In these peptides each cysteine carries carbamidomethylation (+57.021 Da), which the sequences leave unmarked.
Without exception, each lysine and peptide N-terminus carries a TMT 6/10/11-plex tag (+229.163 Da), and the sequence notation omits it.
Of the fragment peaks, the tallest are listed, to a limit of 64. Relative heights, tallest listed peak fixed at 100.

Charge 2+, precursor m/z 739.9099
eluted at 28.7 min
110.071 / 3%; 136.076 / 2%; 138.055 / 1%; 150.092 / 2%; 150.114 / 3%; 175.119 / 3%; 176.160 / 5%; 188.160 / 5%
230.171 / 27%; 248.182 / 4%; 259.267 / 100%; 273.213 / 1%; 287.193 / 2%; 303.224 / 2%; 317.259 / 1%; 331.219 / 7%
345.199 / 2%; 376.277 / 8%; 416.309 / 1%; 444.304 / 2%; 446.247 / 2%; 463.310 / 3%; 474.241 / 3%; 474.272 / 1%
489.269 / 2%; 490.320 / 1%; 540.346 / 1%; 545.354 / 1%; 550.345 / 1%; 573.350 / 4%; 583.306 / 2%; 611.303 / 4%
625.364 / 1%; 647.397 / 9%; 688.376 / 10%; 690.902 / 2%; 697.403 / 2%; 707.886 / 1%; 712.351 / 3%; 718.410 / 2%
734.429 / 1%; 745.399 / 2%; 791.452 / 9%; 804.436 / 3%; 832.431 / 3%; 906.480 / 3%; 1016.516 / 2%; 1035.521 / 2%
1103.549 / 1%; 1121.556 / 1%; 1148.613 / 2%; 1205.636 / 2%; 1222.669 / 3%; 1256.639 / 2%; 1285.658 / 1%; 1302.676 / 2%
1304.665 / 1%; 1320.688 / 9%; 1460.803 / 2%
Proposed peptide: TLEN(+0.98)GSPSSK (confidence 0.99)
Share of listed intensity explained: 36%
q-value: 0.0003
Measured neutral mass: 1477.805 Da
What each peak is:
* 230.171 = tag ion
* 688.376 = b4
* 647.397 = y4
* 791.452 = y6
* 376.277 = y1
* 331.219 = b1
* 573.350 = b3
* 804.436 = a6
* 463.310 = y2
* 832.431 = b6
* 906.480 = y7
* 303.224 = a1
* 745.399 = b5
* 1016.516 = b8
* 1035.521 = y8
* 1148.613 = y9
* 444.304 = b2
* 545.354 = a3
* 734.429 = y5
* 416.309 = a2
* 550.345 = y3
* 1103.549 = b9

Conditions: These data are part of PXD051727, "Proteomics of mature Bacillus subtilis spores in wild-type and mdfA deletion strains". Taxon: Bacillus subtilis PY79. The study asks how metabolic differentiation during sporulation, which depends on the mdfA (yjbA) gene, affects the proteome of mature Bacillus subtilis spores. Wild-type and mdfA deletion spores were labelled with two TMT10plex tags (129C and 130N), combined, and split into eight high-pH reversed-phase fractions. The sample: strain: PY79; material: mature spores; extract: high pH reversed-phase peptide fraction; fraction: 1. The digestion used trypsin. Mass spectrometer used: Orbitrap Fusion.